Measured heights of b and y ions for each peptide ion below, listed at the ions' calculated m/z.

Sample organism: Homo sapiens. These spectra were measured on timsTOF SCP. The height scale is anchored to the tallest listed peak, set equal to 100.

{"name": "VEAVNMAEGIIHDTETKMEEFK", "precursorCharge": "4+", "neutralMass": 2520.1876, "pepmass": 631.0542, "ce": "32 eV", "productMz": [423.224, 513.267, 644.307, 683.307, 811.402, 912.450, 939.451, 1041.492], "i": [55.8, 66.7, 50.4, 54.2, 16.3, 76.0, 100.0, 65.9], "ion": ["y(3)", "b(5)", "b(6)", "y(5)", "y(6)", "y(7)", "y(16)++", "y(8)"]}

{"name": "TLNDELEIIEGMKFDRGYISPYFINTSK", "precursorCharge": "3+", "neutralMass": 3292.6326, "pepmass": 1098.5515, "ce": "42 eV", "productMz": [449.235, 573.251, 686.336, 815.378, 872.451, 928.462, 969.504, 1056.536, 1227.610], "i": [40.2, 60.8, 100.0, 75.5, 41.2, 52.0, 47.1, 81.4, 48.0], "ion": ["y(4)", "b(5)", "b(6)", "b(7)", "y(7)", "b(8)", "y(8)", "y(9)", "b(11)"]}

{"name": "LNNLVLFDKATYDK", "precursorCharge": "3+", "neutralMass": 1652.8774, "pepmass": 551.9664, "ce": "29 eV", "productMz": [228.134, 262.140, 342.177, 455.261, 494.243, 526.251, 550.785, 597.288, 600.319, 656.861, 713.882, 725.383, 770.904, 840.410, 987.478, 1199.631], "i": [69.4, 85.4, 77.7, 37.6, 61.1, 40.8, 57.3, 29.3, 100.0, 6.4, 79.0, 68.8, 75.8, 42.0, 28.0, 51.6], "ion": ["b(2)", "y(2)", "b(3)", "b(4)", "y(8)++", "y(4)", "y(9)++", "y(5)", "y(10)++", "y(11)++", "y(12)++", "y(6)", "y(13)++", "y(7)", "y(8)", "y(10)"]}

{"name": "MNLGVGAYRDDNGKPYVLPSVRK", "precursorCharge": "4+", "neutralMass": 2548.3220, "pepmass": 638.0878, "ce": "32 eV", "productMz": [246.091, 293.687, 489.314, 529.821, 586.367, 679.401, 699.451, 746.354, 798.520, 961.583, 1058.636, 1096.085], "i": [82.0, 69.5, 33.5, 100.0, 25.0, 40.0, 60.5, 60.5, 54.5, 12.0, 50.5, 58.0], "ion": ["b(2)", "y(5)++", "y(4)", "y(9)++", "y(5)", "y(12)++", "y(6)", "b(14)++", "y(7)", "y(8)", "y(9)", "y(20)++"]}

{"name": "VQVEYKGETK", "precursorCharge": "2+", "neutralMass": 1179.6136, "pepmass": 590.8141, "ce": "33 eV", "productMz": [228.134, 248.160, 327.203, 377.203, 434.225, 456.245, 562.320, 619.309, 725.383, 747.404, 804.425, 854.425, 933.468, 953.494, 1034.515, 1081.552], "i": [13.5, 11.4, 8.8, 3.6, 25.9, 6.5, 22.4, 5.3, 38.0, 1.0, 1.8, 53.7, 5.4, 100.0, 0.7, 8.4], "ion": ["b(2)", "y(2)", "b(3)", "y(3)", "y(4)", "b(4)", "y(5)", "b(5)", "y(6)", "b(6)", "b(7)", "y(7)", "b(8)", "y(8)", "b(9)", "y(9)"]}